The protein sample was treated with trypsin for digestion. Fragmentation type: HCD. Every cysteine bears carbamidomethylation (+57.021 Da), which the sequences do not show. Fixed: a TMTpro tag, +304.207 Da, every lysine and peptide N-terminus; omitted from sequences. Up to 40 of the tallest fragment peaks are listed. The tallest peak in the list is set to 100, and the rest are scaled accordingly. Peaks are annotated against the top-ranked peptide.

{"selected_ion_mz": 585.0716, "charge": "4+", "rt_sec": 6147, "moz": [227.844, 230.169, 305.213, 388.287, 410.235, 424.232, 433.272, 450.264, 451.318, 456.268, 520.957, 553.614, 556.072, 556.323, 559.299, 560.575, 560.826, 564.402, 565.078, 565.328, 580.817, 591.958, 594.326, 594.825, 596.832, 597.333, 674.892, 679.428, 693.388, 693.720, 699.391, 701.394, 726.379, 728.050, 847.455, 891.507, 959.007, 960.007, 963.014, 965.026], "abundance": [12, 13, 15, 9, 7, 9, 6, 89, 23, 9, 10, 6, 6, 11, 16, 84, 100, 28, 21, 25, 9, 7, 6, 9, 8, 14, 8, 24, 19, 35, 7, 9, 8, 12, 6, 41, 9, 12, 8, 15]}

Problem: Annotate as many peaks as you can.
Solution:
y1+ +K	451.318
y2+ +L	564.402
y3+ +D	679.428
y5+ +PD	891.507
b1+ +Q	433.272
b4+ +REE	847.455
b4++	424.232
b8+++	553.614
b9+++ +D	591.958
b3-NH3+	701.394
b6-H3PO4++	674.892
p-H3PO4++++	560.575
p-NH3++++	580.817
whole tag	305.213
p-H3PO4++++ 13C	560.826

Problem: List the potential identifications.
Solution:
1) QREEKS[Phospho]PDDLK | 0.99

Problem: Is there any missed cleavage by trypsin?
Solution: The number of missed sites is 2: after R2 and K5.

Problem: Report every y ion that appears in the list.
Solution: y1, y2, y3 and y5.

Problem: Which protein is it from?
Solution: M-phase phosphoprotein 8 (MPHOSPH8, Q99549), residues 159 to 169.

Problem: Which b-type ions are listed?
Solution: b1, b4, b8 and b9.